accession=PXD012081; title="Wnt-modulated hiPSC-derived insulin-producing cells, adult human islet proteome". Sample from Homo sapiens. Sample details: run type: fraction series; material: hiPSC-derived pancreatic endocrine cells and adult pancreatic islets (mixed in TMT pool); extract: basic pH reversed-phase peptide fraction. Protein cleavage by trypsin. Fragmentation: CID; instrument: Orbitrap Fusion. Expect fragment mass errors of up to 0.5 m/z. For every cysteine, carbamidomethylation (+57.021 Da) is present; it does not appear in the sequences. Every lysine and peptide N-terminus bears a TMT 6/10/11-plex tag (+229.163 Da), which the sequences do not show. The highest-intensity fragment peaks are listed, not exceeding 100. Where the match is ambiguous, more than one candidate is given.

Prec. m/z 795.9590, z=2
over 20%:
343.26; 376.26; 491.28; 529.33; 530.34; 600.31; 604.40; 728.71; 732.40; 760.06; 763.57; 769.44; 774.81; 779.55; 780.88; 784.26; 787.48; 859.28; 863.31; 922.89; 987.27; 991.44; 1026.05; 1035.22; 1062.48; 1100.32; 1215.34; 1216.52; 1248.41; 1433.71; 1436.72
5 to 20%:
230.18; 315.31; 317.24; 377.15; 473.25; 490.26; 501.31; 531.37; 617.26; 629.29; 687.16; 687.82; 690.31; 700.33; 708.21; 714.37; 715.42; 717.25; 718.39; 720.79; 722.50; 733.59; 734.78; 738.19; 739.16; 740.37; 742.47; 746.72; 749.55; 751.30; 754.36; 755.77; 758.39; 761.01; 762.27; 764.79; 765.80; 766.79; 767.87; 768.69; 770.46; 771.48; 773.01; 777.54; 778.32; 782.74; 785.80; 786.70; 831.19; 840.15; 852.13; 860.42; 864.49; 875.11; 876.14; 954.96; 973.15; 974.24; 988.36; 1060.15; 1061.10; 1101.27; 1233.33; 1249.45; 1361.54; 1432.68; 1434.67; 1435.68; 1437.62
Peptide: LWAQMQIDK, confident, 99%
Elemental formula: C67[13C]8H121N15[15N]2O18S | Theoretical neutral mass: 1589.9005 Da | Error: +1.8 ppm | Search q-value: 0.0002 | Taxon: Homo sapiens | Order not fixed by the main ion series: none
Ion assignments:
a1 315.31
b1 343.26
y1 376.26
y1 13C 377.15
y2-18 473.25
y2 491.28
a2 501.31
b2 529.33
b3 600.31
y3 604.40
y4-18 714.37
y4-17 715.42
y4 732.40
y4 13C 733.59
precursor-18(2+) 786.70
b5 859.28
b5 13C 860.42
y5 863.31
y5 13C 864.49
b6 987.27
b6 13C 988.36
y6 991.44
y7 1062.48
b8 1215.34
b8 13C 1216.52
y8 1248.41
y8 13C 1249.45